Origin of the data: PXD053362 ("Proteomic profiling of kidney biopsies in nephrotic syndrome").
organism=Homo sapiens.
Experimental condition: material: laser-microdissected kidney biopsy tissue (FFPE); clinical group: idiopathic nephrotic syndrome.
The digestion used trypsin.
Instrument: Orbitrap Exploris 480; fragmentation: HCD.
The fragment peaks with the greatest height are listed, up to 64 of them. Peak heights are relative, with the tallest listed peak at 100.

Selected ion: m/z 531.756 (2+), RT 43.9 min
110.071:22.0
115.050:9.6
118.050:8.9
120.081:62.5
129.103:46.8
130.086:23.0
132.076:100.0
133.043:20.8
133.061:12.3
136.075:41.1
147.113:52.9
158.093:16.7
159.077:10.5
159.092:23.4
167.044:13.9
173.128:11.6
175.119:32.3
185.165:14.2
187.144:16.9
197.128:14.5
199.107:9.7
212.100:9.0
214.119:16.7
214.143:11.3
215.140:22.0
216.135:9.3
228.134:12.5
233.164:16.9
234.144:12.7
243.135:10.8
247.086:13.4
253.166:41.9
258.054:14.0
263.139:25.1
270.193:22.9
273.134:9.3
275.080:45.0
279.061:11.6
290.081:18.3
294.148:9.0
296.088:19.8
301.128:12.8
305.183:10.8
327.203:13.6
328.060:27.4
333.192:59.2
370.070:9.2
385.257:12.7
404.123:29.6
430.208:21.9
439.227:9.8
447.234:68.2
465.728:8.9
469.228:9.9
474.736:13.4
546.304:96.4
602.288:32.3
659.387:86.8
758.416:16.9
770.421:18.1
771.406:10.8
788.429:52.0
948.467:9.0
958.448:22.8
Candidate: NC[Carbamidomethyl]EIVNWK
Estimated confidence: 99%
Competing matches: none in contention
Modified residues: carbamidomethylation on C2
Explained intensity: 52%
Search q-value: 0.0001
Protein: Glycine N-acyltransferase-like protein 1 (GLYATL1, Q969I3)
Taxon: Homo sapiens
Order not shown by the fragments: none
Annotation: 129.103 [y(1)-H2O] | 130.086 [y(1)-NH3] | 133.043 [imm. C(cam)] | 147.113 [y(1)] | 159.092 [imm. W] | 214.119 [internal VN] | 215.140 [internal EI-CO] | 243.135 [internal EI] | 247.086 [a(2)] | 258.054 [b(2)-NH3] | 273.134 [internal NW-CO] | 275.080 [b(2)] | 290.081 [internal C[Carbamidomethyl]E] | 301.128 [internal NW] | 327.203 [internal IVN] | 333.192 [y(2)] | 404.123 [b(3)] | 430.208 [y(3)-NH3] | 447.234 [y(3)] | 465.728 [y(7)-H2O++] | 474.736 [y(7)++] | 546.304 [y(4)] | 659.387 [y(5)] | 770.421 [y(6)-H2O] | 771.406 [y(6)-NH3] | 788.429 [y(6)] | 948.467 [y(7)]